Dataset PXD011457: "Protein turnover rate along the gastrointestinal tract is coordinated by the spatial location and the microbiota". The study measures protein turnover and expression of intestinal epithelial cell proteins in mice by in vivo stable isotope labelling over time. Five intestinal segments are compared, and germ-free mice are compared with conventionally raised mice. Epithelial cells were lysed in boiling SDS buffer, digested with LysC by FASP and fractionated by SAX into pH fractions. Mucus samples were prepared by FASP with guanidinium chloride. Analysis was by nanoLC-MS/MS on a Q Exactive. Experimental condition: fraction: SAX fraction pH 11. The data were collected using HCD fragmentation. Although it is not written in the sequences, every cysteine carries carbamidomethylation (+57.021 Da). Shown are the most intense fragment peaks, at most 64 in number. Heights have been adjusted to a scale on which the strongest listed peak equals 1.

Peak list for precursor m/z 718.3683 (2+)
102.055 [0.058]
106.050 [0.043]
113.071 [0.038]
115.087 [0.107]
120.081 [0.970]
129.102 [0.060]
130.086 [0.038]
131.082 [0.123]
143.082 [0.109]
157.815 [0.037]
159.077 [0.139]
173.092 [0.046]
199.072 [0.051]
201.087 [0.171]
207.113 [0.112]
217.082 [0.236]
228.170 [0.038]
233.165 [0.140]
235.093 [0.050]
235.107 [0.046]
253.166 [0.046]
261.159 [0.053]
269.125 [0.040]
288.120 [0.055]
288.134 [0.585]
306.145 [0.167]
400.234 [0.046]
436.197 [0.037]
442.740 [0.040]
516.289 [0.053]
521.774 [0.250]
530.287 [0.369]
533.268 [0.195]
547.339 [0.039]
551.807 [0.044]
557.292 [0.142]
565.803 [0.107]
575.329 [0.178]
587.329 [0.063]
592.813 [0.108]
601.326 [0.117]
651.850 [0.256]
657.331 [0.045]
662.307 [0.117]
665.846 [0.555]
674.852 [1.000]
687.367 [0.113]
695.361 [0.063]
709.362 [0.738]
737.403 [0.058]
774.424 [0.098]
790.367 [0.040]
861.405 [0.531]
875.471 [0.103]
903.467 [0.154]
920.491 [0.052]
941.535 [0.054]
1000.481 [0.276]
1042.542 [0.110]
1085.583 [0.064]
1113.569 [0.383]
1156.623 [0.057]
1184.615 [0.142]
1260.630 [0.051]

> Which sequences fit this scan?
ASFLRAQERAAES
Posterior probability: 0.99
Runners-up: none

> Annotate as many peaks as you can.
120.081: Imm-F
709.362: precursor-H2O++
288.134: b3-H2O
665.846: b12++
861.405: y8
1113.569: b10-NH3
530.287: b9++
1000.481: y9-NH3
521.774: b9-NH3++
217.082: y2-H2O
533.268: y5
575.329: b5
201.087: internal AE
306.145: b3
903.467: b8
1184.615: b11-NH3
557.292: b10-NH3++
233.165: internal FL-CO
159.077: b2
131.082: a2
662.307: y6
601.326: b11++
207.113: internal SF-CO
1042.542: b9-NH3
143.082: internal AA
592.813: b11-NH3++
565.803: b10++
115.087: internal AA-CO
875.471: a8
774.424: b7
102.055: Imm-E
288.120: y3-H2O
261.159: internal FL
1260.630: y11-NH3
235.093: y2
173.092: internal AE-CO
235.107: internal SF
657.331: b12-NH3++
106.050: y1
790.367: y7

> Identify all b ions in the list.
b2, b3, b5, b7, b8, b9, b10, b11 and b12.